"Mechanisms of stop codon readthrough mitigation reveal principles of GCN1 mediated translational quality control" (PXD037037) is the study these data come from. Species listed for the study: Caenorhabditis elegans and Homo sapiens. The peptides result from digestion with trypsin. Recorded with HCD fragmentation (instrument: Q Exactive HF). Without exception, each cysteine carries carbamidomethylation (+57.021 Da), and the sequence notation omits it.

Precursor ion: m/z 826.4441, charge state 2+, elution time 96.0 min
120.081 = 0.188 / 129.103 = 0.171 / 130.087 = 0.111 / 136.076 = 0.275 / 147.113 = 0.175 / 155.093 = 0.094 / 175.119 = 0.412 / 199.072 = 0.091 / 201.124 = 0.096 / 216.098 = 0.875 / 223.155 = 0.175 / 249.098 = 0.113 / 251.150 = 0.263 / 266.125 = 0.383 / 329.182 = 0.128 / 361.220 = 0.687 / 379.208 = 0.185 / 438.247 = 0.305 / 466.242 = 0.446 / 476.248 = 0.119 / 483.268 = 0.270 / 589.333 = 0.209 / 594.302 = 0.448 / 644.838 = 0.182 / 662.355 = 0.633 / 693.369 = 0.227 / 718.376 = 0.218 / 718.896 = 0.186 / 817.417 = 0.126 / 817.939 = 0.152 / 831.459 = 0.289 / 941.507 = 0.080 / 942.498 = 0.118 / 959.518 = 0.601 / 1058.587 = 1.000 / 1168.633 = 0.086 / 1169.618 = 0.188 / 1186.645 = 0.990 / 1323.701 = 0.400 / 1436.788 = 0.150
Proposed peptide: SQLHQVQLELDSVR
Estimated probability: 99%
Modified residues: none | Error: +2.9 ppm | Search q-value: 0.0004 | Source protein: Paramyosin (unc-15, P10567) | Measured neutral mass: 1650.874 Da | Peptide ends: one end was not made by the enzyme
Peak identities: {"y1": 175.119, "b2-NH3": 199.072, "b2": 216.098, "int(LH-CO)": 223.155, "int(LH)": 251.150, "int(HQ)": 266.125, "b3": 329.182, "y3": 361.220, "int(QLH)": 379.208, "a4": 438.247, "b4": 466.242, "y4": 476.248, "y5": 589.333, "b5": 594.302, "y11 2+": 662.355, "b6": 693.369, "y6": 718.376, "y12 2+": 718.896, "y7": 831.459, "y8-H2O": 941.507, "y8-NH3": 942.498, "y8": 959.518, "y9": 1058.587, "y10-H2O": 1168.633, "y10-NH3": 1169.618, "y10": 1186.645, "y11": 1323.701, "y12": 1436.788}